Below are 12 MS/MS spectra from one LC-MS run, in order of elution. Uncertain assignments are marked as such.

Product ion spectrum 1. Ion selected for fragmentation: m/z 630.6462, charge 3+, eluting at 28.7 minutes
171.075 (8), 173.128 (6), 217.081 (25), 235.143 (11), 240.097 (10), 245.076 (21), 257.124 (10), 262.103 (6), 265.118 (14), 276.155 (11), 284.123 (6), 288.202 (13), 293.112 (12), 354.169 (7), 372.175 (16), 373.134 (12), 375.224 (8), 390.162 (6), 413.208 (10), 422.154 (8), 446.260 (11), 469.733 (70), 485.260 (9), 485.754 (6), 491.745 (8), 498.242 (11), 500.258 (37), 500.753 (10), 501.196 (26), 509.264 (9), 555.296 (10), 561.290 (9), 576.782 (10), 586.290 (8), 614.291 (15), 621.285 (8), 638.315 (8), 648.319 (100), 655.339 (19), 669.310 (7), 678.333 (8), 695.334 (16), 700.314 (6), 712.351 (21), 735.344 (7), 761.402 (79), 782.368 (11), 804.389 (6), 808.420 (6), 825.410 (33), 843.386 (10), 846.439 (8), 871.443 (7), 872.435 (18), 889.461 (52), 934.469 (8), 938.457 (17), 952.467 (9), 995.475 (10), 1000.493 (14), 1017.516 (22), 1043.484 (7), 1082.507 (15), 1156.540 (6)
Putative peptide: IGPP(+15.99)GP(+15.99)SGISGP(+15.99)P(+15.99)GPP(+15.99)GP(+15.99)AGK [0.10]; alternatively IGPP(+15.99)GP(+15.99)SGISGP(+15.99)P(+15.99)GP(+15.99)P(+15.99)GPAGK [0.10]; alternatively IGP(+15.99)P(+15.99)GPSGISGP(+15.99)P(+15.99)GP(+15.99)P(+15.99)GPAGK [0.10]; alternatively IGP(+15.99)P(+15.99)GPSGISGP(+15.99)P(+15.99)GPP(+15.99)GP(+15.99)AGK [0.10]
Too few site-determining ions to place the modification firmly.
Annotation for the leading candidate:
284.123  int(P(+15.99)GP(+15.99))
413.208  y9^2+
469.733  y10^2+
498.242  y11^2+
638.315  b7
655.339  y7
695.334  b8
712.351  y8
808.420  b9
825.410  y9
934.469  b11-H2O
938.457  y10
952.467  b11
995.475  y11
1082.507  y12

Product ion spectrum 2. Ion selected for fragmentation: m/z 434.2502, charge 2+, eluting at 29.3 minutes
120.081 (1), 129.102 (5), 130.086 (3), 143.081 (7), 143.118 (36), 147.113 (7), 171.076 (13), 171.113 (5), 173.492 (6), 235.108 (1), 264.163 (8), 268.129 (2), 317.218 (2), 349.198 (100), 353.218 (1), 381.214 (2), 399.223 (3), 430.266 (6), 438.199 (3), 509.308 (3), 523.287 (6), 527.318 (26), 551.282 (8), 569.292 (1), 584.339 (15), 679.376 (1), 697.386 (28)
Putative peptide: GLP(+15.99)GPP(+15.99)GLK [0.75]
Annotation:
129.102  y1-H2O
130.086  y1-NH3
143.081  int(P(+15.99)G-CO)
143.118  a2
147.113  y1
171.076  int(P(+15.99)G)
171.113  b2
264.163  y5^2+
268.129  int(P(+15.99)GP)
317.218  y3
349.198  y7^2+
381.214  int(LP(+15.99)GP)
430.266  y4
438.199  int(P(+15.99)GPP(+15.99)G)
523.287  a6
527.318  y5
551.282  b6
584.339  y6
697.386  y7

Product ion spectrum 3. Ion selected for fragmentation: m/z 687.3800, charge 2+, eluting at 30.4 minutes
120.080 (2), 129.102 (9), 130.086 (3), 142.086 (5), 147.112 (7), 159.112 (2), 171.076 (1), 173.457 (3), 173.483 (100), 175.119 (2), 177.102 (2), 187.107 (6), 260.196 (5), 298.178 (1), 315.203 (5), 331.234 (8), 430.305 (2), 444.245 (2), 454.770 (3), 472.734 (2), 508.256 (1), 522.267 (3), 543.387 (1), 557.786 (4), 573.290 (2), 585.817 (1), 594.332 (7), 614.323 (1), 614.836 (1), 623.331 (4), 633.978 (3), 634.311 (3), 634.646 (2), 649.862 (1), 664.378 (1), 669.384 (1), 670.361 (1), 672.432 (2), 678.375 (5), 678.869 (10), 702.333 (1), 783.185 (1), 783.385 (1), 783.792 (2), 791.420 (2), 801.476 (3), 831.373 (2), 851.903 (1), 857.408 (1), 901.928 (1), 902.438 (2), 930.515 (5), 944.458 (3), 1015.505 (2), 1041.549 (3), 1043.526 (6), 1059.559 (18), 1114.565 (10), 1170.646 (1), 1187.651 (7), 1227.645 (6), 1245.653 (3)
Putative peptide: K(+58.01)KEEEELVALK [0.70]
Annotation:
129.102  y1-H2O
130.086  y1-NH3
147.112  y1
159.112  a1
260.196  y2
298.178  b2-NH3
315.203  b2
331.234  y3
430.305  y4
444.245  b3
472.734  b7^2+
522.267  b8^2+
543.387  y5
557.786  b9^2+
573.290  b4
585.817  y10-NH3^2+
594.332  y10^2+
614.323  b10^2+
672.432  y6
678.375  parent-H2O^2+
678.869  parent-NH3^2+
702.333  b5
801.476  y7
831.373  b6
930.515  y8
944.458  b7
1041.549  y9-H2O
1043.526  b8
1059.559  y9
1114.565  b9
1187.651  y10
1227.645  b10

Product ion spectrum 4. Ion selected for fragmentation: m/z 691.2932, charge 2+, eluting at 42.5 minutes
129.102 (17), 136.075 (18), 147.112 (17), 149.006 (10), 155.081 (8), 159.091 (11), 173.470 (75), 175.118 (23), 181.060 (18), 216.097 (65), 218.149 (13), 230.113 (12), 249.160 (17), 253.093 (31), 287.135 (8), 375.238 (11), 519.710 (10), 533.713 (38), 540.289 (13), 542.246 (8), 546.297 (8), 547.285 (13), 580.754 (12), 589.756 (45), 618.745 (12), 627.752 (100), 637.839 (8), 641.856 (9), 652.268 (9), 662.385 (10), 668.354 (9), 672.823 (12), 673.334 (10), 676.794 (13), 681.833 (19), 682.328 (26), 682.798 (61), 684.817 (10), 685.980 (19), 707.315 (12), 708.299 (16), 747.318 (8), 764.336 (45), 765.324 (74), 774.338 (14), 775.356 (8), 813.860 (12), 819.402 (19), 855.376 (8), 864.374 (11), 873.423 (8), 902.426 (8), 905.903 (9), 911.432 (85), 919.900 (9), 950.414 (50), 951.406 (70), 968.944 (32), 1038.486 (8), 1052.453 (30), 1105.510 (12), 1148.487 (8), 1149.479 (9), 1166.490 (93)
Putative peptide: SQNTWGC(+58.01)GN(+0.98)SLR [0.95]
Matched intensity: 29%
Annotation:
159.091  imm. W
175.118  y1
216.097  b2
375.238  y3
547.285  y5
708.299  y6
747.318  y7-H2O
765.324  y7
951.406  y8
1052.453  y9
1148.487  y10-H2O
1149.479  y10-NH3
1166.490  y10

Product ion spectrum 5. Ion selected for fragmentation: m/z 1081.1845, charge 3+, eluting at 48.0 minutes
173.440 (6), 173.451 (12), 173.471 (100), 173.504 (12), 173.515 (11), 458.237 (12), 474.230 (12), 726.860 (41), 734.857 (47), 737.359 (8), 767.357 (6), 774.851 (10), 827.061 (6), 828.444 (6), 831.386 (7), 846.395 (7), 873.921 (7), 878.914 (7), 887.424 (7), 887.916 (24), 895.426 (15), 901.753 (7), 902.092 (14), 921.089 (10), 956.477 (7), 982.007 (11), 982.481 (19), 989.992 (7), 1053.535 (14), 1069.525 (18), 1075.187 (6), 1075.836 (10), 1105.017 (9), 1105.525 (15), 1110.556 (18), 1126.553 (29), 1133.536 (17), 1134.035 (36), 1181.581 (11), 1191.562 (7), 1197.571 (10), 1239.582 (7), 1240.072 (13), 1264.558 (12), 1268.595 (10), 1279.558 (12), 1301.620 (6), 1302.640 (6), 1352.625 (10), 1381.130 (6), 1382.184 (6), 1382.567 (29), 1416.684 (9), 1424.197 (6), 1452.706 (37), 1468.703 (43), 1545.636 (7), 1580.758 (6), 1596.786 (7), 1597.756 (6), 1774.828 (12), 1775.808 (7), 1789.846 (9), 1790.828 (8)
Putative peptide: GPSGP(+15.99)P(+15.99)GPDGNKGEP(+15.99)GVLGAP(+15.99)GTAGPSGPSGLPGER [0.10]; alternatively GPSGPP(+15.99)GP(+15.99)DGNKGEP(+15.99)GVLGAP(+15.99)GTAGPSGPSGLPGER [0.10]; alternatively GP(+15.99)SGPP(+15.99)GPDGNKGEP(+15.99)GVLGAP(+15.99)GTAGPSGPSGLPGER [0.10]
Too few site-determining ions to place the modification firmly.
Annotation for the leading candidate:
458.237  y4
726.860  y16^2+
774.851  b17^2+
831.386  b18^2+
895.426  b20^2+
956.477  y10
982.007  y22^2+
1053.535  y11
1075.187  parent-H2O^3+
1110.556  y12
1181.581  y13
1279.558  b14
1452.706  y16
1580.758  y18
1789.846  b20

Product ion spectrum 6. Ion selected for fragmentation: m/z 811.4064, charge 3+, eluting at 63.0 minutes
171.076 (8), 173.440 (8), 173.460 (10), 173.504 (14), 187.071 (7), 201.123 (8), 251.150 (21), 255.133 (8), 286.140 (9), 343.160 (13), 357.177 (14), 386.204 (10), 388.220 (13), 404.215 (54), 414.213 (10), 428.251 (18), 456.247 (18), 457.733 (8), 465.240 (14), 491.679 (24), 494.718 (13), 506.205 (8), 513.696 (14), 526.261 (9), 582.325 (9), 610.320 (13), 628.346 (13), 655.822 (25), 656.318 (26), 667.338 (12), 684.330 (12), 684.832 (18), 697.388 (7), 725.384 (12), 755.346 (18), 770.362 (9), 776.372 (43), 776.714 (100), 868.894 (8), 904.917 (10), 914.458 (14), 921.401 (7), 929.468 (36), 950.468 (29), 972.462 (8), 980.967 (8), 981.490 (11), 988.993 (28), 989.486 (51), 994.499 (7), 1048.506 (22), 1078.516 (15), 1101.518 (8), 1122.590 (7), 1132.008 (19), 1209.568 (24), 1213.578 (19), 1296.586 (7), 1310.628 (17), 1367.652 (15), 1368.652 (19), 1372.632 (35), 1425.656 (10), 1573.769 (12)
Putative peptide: GEVGLP(+15.99)GVSGPVGP(+15.99)P(+15.99)GNP(+15.99)GANGLP(+15.99)GAK [0.25]
Annotation:
187.071  b2
201.123  y2-NH3
286.140  b3
343.160  b4
388.220  y4
428.251  a5
456.247  b5
655.822  y14^2+
656.318  y14^2+ isotope
684.330  y15^2+
684.832  y15^2+ isotope
697.388  a8
725.384  b8
988.993  y22^2+
1122.590  b13
1310.628  y14
1367.652  y15
1368.652  y15 isotope

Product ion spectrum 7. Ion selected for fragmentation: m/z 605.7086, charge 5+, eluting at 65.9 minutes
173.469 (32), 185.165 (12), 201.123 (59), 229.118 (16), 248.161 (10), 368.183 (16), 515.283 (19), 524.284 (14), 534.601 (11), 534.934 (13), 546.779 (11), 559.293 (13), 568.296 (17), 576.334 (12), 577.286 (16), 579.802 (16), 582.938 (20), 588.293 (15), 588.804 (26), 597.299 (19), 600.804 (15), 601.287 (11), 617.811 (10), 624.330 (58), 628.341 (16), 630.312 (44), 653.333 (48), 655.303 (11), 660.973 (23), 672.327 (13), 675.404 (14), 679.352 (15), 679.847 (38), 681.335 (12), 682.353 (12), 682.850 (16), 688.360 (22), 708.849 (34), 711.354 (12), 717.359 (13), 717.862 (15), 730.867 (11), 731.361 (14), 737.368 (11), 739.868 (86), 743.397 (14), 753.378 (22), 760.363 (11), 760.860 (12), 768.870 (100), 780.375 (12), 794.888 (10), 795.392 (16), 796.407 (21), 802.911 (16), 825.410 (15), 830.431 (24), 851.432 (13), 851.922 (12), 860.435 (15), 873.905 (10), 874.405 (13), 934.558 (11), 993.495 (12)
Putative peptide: no peptide assigned

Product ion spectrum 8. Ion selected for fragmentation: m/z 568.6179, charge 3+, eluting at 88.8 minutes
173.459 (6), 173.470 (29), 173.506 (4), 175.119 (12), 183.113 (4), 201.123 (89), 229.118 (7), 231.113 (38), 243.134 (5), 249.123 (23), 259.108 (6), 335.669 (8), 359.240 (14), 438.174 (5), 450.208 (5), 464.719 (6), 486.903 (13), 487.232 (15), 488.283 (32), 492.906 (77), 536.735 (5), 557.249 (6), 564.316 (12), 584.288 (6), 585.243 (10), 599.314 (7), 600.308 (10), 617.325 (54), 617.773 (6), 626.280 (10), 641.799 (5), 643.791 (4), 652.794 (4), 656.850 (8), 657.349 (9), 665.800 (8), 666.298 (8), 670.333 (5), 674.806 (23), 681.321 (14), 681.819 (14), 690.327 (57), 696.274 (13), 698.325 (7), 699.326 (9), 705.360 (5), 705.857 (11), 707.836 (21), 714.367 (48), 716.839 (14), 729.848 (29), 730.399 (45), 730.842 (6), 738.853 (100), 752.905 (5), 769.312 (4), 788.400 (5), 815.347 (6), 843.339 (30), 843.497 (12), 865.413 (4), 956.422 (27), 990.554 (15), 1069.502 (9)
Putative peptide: EFN(+0.98)GQHFILEEAIR [0.95]
Matched intensity: 36%
Annotation:
175.119  y1
249.123  a2
259.108  b2-H2O
359.240  y3
438.174  int(N(+0.98)GQH)
488.283  y4
564.316  y9^2+
599.314  y5-H2O
617.325  y5
656.850  y11^2+
657.349  y11^2+ isotope
696.274  b6-H2O
705.360  y12-H2O^2+
705.857  y12-NH3^2+
714.367  y12^2+
730.399  y6
843.339  b7-H2O
843.497  y7
956.422  b8-H2O
990.554  y8
1069.502  b9-H2O

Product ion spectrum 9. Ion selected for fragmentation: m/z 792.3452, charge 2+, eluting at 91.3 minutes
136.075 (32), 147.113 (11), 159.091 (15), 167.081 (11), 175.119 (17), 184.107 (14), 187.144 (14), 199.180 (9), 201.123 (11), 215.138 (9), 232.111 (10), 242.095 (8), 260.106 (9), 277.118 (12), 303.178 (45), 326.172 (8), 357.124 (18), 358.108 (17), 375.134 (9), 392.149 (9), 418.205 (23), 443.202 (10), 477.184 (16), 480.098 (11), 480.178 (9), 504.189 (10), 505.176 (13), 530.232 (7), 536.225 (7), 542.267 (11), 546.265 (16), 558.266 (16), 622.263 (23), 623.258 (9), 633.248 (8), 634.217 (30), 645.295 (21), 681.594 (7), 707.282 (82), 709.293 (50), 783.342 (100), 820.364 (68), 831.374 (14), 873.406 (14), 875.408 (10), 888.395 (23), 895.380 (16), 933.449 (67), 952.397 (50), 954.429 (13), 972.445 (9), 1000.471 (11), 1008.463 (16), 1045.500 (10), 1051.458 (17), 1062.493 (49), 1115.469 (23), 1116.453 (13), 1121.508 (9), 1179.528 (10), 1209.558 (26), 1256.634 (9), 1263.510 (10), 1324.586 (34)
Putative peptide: QMDFELLC(+58.01)QN(+0.98)GAR [0.99]
Matched intensity: 53%
Annotation:
175.119  y1
232.111  a2
242.095  b2-H2O
260.106  b2
277.118  int(FE)
303.178  y3
357.124  b3-H2O
358.108  b3-NH3
375.134  b3
392.149  int(DFE)
418.205  y4
504.189  b4-H2O
505.176  b4-NH3
546.265  y5
634.217  b5-NH3
707.282  y6
783.342  parent-H2O^2+
820.364  y7
933.449  y8
1062.493  y9
1209.558  y10
1263.510  b10-H2O
1324.586  y11

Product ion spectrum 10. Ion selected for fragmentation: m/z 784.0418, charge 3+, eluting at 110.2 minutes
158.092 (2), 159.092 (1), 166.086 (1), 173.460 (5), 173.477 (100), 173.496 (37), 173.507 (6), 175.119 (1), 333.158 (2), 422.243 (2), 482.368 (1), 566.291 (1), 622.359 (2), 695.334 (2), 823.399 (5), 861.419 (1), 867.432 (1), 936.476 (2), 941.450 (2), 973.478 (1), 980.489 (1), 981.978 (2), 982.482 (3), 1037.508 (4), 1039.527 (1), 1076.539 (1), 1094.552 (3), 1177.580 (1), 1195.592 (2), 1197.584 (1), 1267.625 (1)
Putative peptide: KFLVYC(+58.01)EIDGSGN(+0.98)GWTVFQK [0.70]
Annotation:
159.092  imm. W
422.243  y3
622.359  y5
941.450  b7
980.489  y8
1037.508  y9

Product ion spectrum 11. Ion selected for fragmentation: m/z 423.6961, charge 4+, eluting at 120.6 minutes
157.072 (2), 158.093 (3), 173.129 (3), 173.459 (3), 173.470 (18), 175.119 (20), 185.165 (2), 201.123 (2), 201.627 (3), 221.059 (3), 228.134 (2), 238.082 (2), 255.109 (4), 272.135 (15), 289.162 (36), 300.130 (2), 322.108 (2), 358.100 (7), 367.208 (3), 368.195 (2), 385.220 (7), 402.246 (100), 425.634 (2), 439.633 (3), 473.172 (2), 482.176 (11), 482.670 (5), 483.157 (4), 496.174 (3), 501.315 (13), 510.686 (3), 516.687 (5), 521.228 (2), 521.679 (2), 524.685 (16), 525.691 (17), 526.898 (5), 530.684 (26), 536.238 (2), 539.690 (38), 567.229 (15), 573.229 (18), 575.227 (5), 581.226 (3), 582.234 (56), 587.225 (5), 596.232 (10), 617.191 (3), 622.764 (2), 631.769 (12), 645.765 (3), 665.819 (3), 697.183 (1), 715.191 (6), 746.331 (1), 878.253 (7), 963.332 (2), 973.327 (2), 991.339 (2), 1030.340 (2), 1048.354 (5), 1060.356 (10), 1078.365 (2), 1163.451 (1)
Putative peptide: LSC(+58.01)AEDYLSLVLNR with a calcium ion in place of two protons (+37.947 Da); the site is not settled [0.90]
Annotation:
158.093  y1-NH3
173.129  a2
175.119  y1
201.123  b2
201.627  y3^2+
228.134  int(LN)
272.135  y2-NH3
289.162  y2
385.220  y3-NH3
402.246  y3
501.315  y4
665.819  y11^2+
697.183  b6-H2O
715.191  b6
746.331  y12^2+
878.253  b7
973.327  b8-H2O
991.339  b8
1060.356  b9-H2O
1078.365  b9

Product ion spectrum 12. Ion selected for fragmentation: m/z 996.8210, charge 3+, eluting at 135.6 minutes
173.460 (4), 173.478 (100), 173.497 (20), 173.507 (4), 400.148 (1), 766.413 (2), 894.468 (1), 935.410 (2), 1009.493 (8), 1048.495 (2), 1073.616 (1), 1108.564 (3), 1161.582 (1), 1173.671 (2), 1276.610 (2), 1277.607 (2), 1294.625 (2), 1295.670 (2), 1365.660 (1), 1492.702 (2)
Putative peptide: VPSSSYGAGELLDFSLADAVN(+0.98)QEFLTTR [0.90]
Matched intensity: 17%
Annotation:
766.413  y6
894.468  y7
935.410  b10
1009.493  y8
1048.495  b11
1108.564  y9
1161.582  b12
1276.610  b13
1277.607  y11-NH3
1294.625  y11
1365.660  y12
1492.702  b15-H2O

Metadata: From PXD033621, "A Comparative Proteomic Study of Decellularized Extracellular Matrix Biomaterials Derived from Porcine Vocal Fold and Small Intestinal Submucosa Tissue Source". The sample derives from Sus scrofa. The study compares the proteomes of decellularized extracellular matrix (dECM) biomaterials from two porcine tissue sources. Native vocal fold tissue, vocal fold dECM, and a commercial small intestinal submucosa dECM were each analysed in six runs. Sample conditions: material: vocal fold; treatment: native (not decellularized). Proteolytic enzyme: trypsin. Recorded on Orbitrap Fusion.